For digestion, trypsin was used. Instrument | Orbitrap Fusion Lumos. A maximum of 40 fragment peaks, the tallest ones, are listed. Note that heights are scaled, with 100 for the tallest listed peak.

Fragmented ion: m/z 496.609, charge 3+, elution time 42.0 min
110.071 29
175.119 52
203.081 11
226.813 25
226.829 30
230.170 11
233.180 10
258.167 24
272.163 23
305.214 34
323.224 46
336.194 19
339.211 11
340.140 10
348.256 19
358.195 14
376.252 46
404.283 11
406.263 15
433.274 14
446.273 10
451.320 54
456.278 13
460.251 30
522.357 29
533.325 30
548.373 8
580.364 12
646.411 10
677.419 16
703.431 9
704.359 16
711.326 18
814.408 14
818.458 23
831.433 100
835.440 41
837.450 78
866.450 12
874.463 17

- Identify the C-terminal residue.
  It is arginine (R).

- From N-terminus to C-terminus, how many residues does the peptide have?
  Length: 11 residues.

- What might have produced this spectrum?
  [TMTpro]-THAGIEQ[Deamidated]AISR
Assignment confidence: 98%

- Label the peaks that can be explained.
  175.119 (y1), 305.214 (tag ion), 110.071 (imm. H), 272.163 (b2 2+), 336.194 (b4 2+), 874.463 (y8), 704.359 (y6), 406.263 (b1), 446.273 (y4)

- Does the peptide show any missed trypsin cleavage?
  There are none.

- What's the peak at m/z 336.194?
  For m/z 336.194, the assignment is b4 2+: the first 4 residues (THAG), charge 2+.